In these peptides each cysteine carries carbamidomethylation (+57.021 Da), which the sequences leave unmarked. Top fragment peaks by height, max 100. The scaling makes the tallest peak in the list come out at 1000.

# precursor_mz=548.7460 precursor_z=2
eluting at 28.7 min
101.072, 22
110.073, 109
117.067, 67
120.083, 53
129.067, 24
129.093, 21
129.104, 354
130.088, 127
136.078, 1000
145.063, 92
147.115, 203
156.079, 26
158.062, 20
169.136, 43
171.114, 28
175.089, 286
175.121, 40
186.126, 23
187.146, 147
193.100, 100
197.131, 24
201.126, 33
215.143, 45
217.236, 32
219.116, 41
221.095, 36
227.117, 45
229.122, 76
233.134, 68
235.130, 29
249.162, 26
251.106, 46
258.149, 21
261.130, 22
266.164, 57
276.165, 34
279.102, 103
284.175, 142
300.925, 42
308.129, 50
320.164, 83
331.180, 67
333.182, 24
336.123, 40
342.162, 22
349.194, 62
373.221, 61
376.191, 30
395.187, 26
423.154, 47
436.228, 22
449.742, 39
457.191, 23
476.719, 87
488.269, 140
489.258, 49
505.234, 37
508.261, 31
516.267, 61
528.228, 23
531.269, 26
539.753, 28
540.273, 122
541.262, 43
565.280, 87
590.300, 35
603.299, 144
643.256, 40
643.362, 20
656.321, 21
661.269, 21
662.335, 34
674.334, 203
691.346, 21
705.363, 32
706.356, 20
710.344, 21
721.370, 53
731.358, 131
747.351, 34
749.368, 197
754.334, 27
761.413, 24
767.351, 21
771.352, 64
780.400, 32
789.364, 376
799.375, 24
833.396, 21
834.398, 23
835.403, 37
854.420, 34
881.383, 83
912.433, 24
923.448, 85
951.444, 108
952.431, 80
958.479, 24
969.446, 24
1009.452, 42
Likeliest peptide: SGYDAN[Deamidated]GFHK
Conf.: very strong, 99%
Mods: deamidation on N6
Monoisotopic mass: 1095.4621 Da
Error: +13.9 ppm
Protein match: Peptidoglycan DD-metalloendopeptidase family protein (RAK27_03145, A0AAW9JQR9)
Precursor neutral mass: 1095.477 Da
Stretches of unproven order: G7-F8
Identified fragments: 136.078 (imm. Y), 789.364 (y7), 129.104 (y1-H2O), 674.334 (y6), 147.115 (y1), 603.299 (y5), 284.175 (y2), 488.269 (y4), 130.088 (y1-NH3), 110.073 (imm. H), 279.102 (internal YD), 193.100 (internal GY-CO), 145.063 (b2), 476.719 (y8^2), 952.431 (y8), 117.067 (a2), 771.352 (y7-H2O), 266.164 (y2-H2O), 120.083 (imm. F), 308.129 (b3), 423.154 (b4), 251.106 (internal YD-CO), 1009.452 (y9), 336.123 (internal GYD), 505.234 (y9^2), 221.095 (internal GY), 395.187 (y7^2), 457.191 (internal N[Deamidated]GFH), 342.162 (internal GFH)

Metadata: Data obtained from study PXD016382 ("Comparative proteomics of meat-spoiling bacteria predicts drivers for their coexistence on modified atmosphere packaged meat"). The protease here was trypsin. Data were collected with HCD fragmentation on Q Exactive HF-X.